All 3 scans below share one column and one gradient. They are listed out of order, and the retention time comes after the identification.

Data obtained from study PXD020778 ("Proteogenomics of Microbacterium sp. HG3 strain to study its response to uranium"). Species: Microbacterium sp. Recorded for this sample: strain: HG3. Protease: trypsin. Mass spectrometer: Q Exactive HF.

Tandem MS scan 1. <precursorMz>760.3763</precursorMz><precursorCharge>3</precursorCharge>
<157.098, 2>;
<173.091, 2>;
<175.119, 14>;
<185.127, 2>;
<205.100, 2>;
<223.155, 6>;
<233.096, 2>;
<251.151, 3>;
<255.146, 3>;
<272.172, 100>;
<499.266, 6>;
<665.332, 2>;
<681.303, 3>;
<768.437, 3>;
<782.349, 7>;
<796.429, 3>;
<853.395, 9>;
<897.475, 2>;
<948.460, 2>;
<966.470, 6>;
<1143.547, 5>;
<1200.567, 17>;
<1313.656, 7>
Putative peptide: DRLNPSITMDGLLATMYDPR [0.99]
Ions assigned:
<157.098, 2> = none;
<173.091, 2> = internal AT;
<175.119, 14> = y1;
<185.127, 2> = internal LA;
<205.100, 2> = internal TM-CO;
<223.155, 6> = none;
<233.096, 2> = internal TM;
<251.151, 3> = none;
<255.146, 3> = y2-NH3;
<272.172, 100> = y2;
<499.266, 6> = b4;
<665.332, 2> = b6-H2O;
<681.303, 3> = y5;
<768.437, 3> = a7;
<782.349, 7> = y6;
<796.429, 3> = b7;
<853.395, 9> = y7;
<897.475, 2> = b8;
<948.460, 2> = y8-H2O;
<966.470, 6> = y8;
<1143.547, 5> = b10;
<1200.567, 17> = b11;
<1313.656, 7> = b12
RT: 102.1 min

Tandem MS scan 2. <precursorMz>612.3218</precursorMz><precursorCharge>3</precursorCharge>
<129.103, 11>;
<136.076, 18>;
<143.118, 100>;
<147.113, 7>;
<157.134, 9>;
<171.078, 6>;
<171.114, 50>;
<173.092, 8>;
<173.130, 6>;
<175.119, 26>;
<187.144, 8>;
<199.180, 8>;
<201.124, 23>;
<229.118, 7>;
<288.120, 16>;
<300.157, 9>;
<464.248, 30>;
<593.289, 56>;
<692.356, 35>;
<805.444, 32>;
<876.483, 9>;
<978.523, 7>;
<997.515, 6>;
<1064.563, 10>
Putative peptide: AVEASEALSTALVESTTR [0.90]
Ions assigned:
<129.103, 11> = none;
<136.076, 18> = none;
<143.118, 100> = a2;
<147.113, 7> = none;
<157.134, 9> = none;
<171.078, 6> = none;
<171.114, 50> = b2;
<173.092, 8> = internal TA;
<173.130, 6> = internal LS-CO;
<175.119, 26> = y1;
<187.144, 8> = none;
<199.180, 8> = none;
<201.124, 23> = internal LS;
<229.118, 7> = internal VE;
<288.120, 16> = internal EAS;
<300.157, 9> = b3;
<464.248, 30> = y4;
<593.289, 56> = y5;
<692.356, 35> = y6;
<805.444, 32> = y7;
<876.483, 9> = y8;
<978.523, 7> = none;
<997.515, 6> = none;
<1064.563, 10> = y10
RT: 74.2 min

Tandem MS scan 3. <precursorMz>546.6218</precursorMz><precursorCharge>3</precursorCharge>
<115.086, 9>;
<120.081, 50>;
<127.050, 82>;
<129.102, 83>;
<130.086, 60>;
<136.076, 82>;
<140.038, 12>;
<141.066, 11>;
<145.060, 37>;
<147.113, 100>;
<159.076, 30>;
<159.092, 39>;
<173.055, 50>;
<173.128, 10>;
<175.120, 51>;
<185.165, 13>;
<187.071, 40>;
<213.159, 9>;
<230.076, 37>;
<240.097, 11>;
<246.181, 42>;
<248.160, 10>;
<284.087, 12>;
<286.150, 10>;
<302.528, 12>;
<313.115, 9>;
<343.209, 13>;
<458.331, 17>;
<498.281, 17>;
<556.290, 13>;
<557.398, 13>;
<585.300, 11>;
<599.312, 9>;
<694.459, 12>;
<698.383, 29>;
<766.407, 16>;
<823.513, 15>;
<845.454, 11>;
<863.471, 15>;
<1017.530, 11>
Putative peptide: GDGEQQTVEHVLVVK [0.99]
Ions assigned:
<115.086, 9> = none;
<120.081, 50> = none;
<127.050, 82> = none;
<129.102, 83> = y1-H2O;
<130.086, 60> = y1-NH3;
<136.076, 82> = none;
<140.038, 12> = none;
<141.066, 11> = none;
<145.060, 37> = a2;
<147.113, 100> = y1;
<159.076, 30> = none;
<159.092, 39> = none;
<173.055, 50> = b2;
<173.128, 10> = y3++;
<175.120, 51> = none;
<185.165, 13> = none;
<187.071, 40> = none;
<213.159, 9> = none;
<230.076, 37> = b3;
<240.097, 11> = none;
<246.181, 42> = y2;
<248.160, 10> = none;
<284.087, 12> = none;
<286.150, 10> = none;
<302.528, 12> = none;
<313.115, 9> = none;
<343.209, 13> = none;
<458.331, 17> = y4;
<498.281, 17> = none;
<556.290, 13> = none;
<557.398, 13> = y5;
<585.300, 11> = none;
<599.312, 9> = none;
<694.459, 12> = y6;
<698.383, 29> = none;
<766.407, 16> = none;
<823.513, 15> = y7;
<845.454, 11> = none;
<863.471, 15> = none;
<1017.530, 11> = none
RT: 40.8 min